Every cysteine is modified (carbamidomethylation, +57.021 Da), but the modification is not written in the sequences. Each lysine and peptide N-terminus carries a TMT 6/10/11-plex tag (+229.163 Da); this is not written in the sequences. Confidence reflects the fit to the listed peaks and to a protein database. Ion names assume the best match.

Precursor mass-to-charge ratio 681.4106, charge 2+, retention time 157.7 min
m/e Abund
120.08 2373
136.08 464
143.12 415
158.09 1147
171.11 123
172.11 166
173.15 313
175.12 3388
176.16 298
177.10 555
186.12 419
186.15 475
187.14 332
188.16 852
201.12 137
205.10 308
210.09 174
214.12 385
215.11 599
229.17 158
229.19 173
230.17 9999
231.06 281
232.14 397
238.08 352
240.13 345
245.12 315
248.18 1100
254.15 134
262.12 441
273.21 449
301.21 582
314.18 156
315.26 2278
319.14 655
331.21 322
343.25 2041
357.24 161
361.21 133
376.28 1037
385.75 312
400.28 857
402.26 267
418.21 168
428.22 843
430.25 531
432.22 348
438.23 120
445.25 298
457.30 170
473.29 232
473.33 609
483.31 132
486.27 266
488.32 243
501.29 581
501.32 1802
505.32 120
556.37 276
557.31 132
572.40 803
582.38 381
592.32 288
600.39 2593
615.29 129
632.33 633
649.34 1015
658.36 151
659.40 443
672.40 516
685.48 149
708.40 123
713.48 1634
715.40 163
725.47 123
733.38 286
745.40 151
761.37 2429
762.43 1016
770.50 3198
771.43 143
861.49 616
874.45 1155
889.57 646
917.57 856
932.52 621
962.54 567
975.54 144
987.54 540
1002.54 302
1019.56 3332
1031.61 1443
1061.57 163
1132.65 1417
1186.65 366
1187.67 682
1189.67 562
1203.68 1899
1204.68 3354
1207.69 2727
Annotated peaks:
175.12: y1
232.14: y2
331.21: y3
445.25: y4
592.32: y5
649.34: y6
762.43: y7
861.49: y8
962.54: y9
1019.56: y10
343.25: b1
400.28: b2
501.32: b3
600.39: b4
713.48: b5
770.50: b6
917.57: b7
1031.61: b8
158.09: y1-NH3
215.11: y2-NH3
314.18: y3-NH3
428.22: y4-NH3
745.40: y7-NH3
1002.54: y10-NH3
483.31: b3-H2O
582.38: b4-H2O
315.26: a1
473.33: a3
572.40: a4
685.48: a5
889.57: a7
672.40: parent-H2O^2+
143.12: internal LG-CO
171.11: internal LG
177.10: internal GF-CO
186.12: internal NV-CO
201.12: internal TV
205.10: internal GF
214.12: internal NV
262.12: internal FN
319.14: internal GFN
418.21: internal GFNV
432.22: internal LGFN
120.08: Imm-F
230.17: whole tag
Likeliest peptide: IGTVLGFNVGR - confident, 99%
Modified residues: only the fixed ones | Theoretical neutral mass: 1360.8030 Da | Mass error: +2.7 ppm | Explained intensity: 63% | Bonds covered: 10 of 10 | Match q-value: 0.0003 | Organism: Homo sapiens | Order not shown by the fragments: none

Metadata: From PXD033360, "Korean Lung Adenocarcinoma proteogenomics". Material from Homo sapiens was analysed. Conditions of this sample: material: lung tissue; clinical group: never-smoker lung adenocarcinoma without EGFR or ALK alteration; extract: tryptic peptides, high-pH reversed-phase fraction, global proteome; fraction: 5. The sample was digested using trypsin. The fragmentation method was HCD, and the measurements were made on Q Exactive.